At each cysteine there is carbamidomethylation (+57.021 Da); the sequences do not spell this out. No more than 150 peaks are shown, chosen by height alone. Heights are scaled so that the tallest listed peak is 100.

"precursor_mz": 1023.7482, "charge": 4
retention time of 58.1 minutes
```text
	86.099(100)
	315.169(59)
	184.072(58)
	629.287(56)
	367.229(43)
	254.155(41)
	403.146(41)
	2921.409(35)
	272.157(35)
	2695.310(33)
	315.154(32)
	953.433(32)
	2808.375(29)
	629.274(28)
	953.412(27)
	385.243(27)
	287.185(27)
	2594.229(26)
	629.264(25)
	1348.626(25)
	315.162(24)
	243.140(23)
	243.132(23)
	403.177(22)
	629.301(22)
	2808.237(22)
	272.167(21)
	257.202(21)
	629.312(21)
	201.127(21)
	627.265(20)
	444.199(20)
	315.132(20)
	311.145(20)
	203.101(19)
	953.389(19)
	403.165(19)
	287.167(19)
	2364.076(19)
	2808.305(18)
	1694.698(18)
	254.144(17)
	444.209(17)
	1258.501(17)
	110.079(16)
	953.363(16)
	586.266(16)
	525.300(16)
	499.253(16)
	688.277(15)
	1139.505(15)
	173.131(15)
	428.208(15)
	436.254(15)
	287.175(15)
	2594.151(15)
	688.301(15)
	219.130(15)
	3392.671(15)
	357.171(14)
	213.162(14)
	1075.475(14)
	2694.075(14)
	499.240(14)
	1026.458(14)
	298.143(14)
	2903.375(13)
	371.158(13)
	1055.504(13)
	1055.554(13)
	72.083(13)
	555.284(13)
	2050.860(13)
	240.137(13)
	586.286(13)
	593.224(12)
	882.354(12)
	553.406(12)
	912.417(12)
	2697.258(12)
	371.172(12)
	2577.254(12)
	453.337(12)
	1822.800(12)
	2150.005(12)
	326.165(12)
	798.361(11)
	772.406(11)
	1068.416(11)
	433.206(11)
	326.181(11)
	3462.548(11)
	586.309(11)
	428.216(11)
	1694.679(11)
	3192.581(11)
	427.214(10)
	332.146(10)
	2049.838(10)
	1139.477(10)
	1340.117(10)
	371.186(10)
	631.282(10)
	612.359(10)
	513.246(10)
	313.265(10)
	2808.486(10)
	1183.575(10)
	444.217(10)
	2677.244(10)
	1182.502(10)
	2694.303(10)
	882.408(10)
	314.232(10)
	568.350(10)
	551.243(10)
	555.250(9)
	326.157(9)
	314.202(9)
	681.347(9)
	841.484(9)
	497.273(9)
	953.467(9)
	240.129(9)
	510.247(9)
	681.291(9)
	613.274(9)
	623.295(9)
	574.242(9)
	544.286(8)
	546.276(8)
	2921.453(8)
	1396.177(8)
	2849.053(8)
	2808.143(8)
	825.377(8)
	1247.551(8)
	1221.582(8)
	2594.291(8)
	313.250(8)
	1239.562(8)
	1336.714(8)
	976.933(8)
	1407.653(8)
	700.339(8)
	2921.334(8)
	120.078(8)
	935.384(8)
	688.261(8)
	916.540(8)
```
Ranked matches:
#1 [+43.0058]-SALENAASIASLLLTTETLVVEKPAEEEADAGHGGHGHSH (confidence 40%)
Annotation:
86.099: immonium L/I
315.169: b3
184.072: b2-H2O
629.287: b6
2921.409: y28
953.412: y10
385.243: IASL internal
627.265: PAEEEA internal
315.132: ENA internal
2364.076: y23
2808.305: y27
1694.698: y17
444.209: b4
287.175: a3
2594.151: y25
688.301: y7
3392.671: y33
1075.475: y21²⁺
2903.375: y28-H2O
72.083: immonium V
882.354: y9
1822.800: y18
2150.005: y21
1068.416: y11
428.216: ALEN internal
3192.581: y31
332.146: TTE internal
1139.477: y12
631.282: y6
2677.244: y26-H2O
953.467: b10-H2O
574.242: y5
1396.177: y27-NH3²⁺
700.339: b7
935.384: y10-H2O

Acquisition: organism=Streptomyces globisporus. Mycelium sonicated in ammonium bicarbonate, TCA/acetone precipitation, DTT reduction, iodoacetamide alkylation, trypsin/LysC digestion; microflow C18 LC (90 min gradient) on a TripleTOF 5600, positive ESI, data-dependent acquisition. Sample details: material: mycelium; setting: rhizosphere isolate of wild medicinal plants; medium: ISP-4 broth; time: 3 days growth; extract: intracellular proteins, tryptic digest. The protein sample was treated with trypsin for digestion. Measured on TripleTOF 5600.